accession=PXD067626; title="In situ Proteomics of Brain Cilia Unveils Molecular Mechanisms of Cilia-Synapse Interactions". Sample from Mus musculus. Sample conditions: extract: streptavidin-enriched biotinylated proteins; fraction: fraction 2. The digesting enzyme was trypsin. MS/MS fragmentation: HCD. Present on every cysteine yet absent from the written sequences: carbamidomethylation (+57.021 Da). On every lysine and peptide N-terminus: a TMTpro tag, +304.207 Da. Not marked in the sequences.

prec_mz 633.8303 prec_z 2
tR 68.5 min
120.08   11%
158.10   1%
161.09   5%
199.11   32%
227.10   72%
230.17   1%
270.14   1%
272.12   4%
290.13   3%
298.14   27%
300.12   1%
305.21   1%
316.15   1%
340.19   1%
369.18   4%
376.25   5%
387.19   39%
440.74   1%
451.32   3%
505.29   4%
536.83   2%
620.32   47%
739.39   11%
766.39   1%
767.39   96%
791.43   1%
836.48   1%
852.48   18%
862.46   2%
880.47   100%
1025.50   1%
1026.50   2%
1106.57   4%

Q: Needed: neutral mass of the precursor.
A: The value is 1265.646 Da, the product of (m/z − 1.00728) and 2.

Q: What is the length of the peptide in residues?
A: Peptide length = 9 residues.

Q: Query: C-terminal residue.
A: Alanine, A.

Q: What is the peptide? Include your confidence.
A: AEDFLPEAA - almost certain

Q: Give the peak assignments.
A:
880.47,b5
767.39,b4
227.10,int(PE)
620.32,b3
387.19,y4
199.11,int(PE-CO)
298.14,int(PEA)
852.48,a5
739.39,a4
120.08,imm. F
161.09,y2
376.25,b1
1106.57,b7
369.18,y4-H2O
505.29,b2
272.12,y3-H2O
290.13,y3
862.46,b5-H2O
340.19,int(LPE)
305.21,whole tag

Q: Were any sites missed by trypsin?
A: Zero missed sites.

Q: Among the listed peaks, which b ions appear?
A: b1, b2, b3, b4, b5 and b7.

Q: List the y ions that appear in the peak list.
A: y2, y3 and y4.